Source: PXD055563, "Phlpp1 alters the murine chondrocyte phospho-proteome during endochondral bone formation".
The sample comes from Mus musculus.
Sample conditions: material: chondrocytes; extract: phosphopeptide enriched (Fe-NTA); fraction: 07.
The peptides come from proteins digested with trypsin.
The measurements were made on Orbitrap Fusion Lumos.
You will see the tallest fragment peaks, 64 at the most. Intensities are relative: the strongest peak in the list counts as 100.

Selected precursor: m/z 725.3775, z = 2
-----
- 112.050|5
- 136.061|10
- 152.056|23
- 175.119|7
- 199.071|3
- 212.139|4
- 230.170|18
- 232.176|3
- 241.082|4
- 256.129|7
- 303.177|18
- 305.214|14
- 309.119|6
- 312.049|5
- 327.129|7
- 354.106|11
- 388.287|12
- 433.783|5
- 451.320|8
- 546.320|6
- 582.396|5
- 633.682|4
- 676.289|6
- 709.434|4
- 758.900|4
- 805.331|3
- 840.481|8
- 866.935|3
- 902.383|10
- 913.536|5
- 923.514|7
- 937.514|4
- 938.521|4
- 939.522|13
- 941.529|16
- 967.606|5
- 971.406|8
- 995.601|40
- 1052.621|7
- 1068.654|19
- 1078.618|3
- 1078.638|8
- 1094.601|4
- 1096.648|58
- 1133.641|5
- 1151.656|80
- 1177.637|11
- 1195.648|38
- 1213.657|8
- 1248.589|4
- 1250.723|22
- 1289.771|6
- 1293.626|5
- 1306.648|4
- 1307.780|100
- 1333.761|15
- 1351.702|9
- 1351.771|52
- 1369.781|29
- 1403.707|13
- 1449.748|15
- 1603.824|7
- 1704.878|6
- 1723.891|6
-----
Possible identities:
- (tmtpro)-K(tmtpro)EETPGT(ph) [90%]
Modifications: a TMTpro tag on the N-terminus, a TMTpro tag on K1 and phosphorylation on T7 | Formula: C47[13C]14H103N10[15N]4O23P | Share of listed intensity explained: 23% | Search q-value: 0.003 | Neutral mass: 1448.740 Da | Order taken from the database: K1-E3, P5-G6
Peak assignments: 256.129: y3-H3PO4, 305.214: tag ion, 354.106: y3, 967.606: a3, 995.601: b3, 1068.654: a4, 1078.638: b4-H2O, 1096.648: b4, 1250.723: b6, 1449.748: p